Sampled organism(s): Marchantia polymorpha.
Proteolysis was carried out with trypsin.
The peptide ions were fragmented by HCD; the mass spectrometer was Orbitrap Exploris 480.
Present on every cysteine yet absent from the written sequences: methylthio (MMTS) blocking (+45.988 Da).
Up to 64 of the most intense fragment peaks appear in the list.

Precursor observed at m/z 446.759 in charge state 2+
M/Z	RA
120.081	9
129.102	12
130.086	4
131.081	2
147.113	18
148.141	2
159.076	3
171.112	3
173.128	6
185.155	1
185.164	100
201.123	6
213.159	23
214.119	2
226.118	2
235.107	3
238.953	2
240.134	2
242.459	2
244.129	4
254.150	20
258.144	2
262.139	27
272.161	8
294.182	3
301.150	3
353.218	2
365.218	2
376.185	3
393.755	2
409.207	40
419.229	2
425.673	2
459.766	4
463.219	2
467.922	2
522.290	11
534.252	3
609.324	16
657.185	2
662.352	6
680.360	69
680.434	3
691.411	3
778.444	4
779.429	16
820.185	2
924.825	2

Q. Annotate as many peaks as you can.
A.
185.164 a2
680.360 y6
409.207 y3
262.139 y2
213.159 b2
254.150 int(ASI-H2O)
147.113 y1
609.324 y5
779.429 y7
129.102 y1-H2O
522.290 y4
120.081 imm F
272.161 int(ASI)
201.123 int(SI)
662.352 y6-H2O
173.128 int(SI-CO)
130.086 y1-NH3
244.129 y2-H2O
159.076 int(AS)
171.112 int(VA)
376.185 int(IFD)
258.144 int(VAS)
353.218 b4-H2O
240.134 int(VAS-H2O)
463.219 int(SIFD)
419.229 int(ASIF)
131.081 int(AS-CO)

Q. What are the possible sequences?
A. LVASIFDK
Reliability: confident

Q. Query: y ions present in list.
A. y1, y2, y3, y4, y5, y6 and y7.

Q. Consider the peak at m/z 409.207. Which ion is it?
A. The annotation at m/z 409.207 is y3, which stands for the last 3 residues (FDK), charge 1+.

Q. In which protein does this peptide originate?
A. Uncharacterized protein (Mp_3g19350, A0AAF6B2I9), residues 2830 to 2837 (shared; other genes: 1).

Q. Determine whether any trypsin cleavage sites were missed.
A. There are none.